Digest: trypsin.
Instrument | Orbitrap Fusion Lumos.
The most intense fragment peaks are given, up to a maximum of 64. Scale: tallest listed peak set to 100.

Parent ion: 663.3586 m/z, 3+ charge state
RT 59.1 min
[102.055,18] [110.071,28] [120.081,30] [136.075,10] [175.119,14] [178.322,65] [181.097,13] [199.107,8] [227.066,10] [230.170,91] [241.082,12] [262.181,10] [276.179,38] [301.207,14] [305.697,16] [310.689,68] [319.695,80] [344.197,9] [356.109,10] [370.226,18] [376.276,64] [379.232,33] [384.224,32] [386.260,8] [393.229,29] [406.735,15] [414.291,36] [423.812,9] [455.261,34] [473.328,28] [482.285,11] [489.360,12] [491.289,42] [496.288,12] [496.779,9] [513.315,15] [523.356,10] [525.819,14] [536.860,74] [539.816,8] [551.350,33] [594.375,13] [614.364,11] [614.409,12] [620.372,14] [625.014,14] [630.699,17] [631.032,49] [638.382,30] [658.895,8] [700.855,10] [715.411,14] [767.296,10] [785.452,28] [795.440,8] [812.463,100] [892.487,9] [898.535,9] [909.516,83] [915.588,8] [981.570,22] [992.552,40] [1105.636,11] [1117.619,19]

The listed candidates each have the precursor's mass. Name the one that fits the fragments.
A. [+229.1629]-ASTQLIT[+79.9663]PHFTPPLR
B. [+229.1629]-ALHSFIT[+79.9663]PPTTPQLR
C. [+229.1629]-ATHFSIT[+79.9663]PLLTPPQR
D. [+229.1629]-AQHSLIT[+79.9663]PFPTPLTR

Option B.

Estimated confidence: secure
Annotated peaks: 812.463 is y7; 230.170 is whole tag; 909.516 is y8; 319.695 is b4^2; 310.689 is b4-H2O^2; 491.289 is b7-H3PO4^2; 992.552 is y9-H3PO4; 276.179 is b3^2; 414.291 is b2; 455.261 is y8^2; 551.350 is b3; 384.224 is b5-H2O^2; 120.081 is immonium F; 638.382 is b4; 393.229 is b5^2; 110.071 is immonium H; 785.452 is b5; 981.570 is b7-H3PO4; 630.699 is p-H3PO4^3; 513.315 is y4; 406.735 is y7^2; 175.119 is y1; 301.207 is b1; 620.372 is b4-H2O; 715.411 is y6; 181.097 is PT-H2O internal; 496.288 is y4-NH3; 1105.636 is y10-H3PO4; 614.364 is y5; 523.356 is a3; 892.487 is y8-NH3; 496.779 is y9-H3PO4^2; 898.535 is b6; 539.816 is b8-H3PO4^2; 795.440 is y7-NH3; 199.107 is PT internal